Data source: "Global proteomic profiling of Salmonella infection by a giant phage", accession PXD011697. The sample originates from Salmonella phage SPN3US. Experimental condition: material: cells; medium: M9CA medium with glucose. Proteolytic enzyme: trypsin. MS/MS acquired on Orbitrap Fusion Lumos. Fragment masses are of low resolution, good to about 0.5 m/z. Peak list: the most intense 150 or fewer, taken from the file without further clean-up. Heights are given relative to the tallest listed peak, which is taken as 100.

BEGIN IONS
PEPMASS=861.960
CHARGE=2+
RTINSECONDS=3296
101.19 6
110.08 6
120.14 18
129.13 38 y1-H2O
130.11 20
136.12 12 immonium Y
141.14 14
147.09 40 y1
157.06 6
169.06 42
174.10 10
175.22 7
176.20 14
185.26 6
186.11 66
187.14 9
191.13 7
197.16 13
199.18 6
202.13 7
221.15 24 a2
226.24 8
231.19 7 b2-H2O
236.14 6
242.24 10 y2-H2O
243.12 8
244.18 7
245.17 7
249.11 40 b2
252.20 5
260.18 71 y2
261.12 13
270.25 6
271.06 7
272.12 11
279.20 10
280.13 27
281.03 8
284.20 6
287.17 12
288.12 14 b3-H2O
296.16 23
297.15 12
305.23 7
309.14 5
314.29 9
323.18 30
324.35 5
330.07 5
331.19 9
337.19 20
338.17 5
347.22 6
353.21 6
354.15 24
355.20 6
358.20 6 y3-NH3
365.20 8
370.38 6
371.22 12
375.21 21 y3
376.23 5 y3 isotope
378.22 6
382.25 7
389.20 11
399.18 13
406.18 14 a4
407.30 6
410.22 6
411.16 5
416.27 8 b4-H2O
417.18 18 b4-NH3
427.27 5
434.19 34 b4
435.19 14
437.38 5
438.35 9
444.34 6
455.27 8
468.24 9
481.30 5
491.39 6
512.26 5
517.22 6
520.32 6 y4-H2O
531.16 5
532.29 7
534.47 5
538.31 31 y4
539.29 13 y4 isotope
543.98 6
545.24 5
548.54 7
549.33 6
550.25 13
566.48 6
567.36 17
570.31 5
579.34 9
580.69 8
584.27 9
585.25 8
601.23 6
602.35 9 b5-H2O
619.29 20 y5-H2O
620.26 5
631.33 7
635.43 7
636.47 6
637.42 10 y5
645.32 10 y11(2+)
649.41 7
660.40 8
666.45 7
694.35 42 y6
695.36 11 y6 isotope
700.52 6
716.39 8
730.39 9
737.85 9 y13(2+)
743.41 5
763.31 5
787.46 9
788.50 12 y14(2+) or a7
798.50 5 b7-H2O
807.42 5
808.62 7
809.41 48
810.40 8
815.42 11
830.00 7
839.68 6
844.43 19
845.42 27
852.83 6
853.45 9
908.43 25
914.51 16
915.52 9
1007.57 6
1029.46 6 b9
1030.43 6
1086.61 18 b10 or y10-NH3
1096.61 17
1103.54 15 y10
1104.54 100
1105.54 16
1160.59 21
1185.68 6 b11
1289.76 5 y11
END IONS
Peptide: FTGQK[Carboxymethyl]PVVNGVYDLK
Chance of being right: 0.75
Other possibilities: none of these - 0.25
Observed mass: 1721.905 Da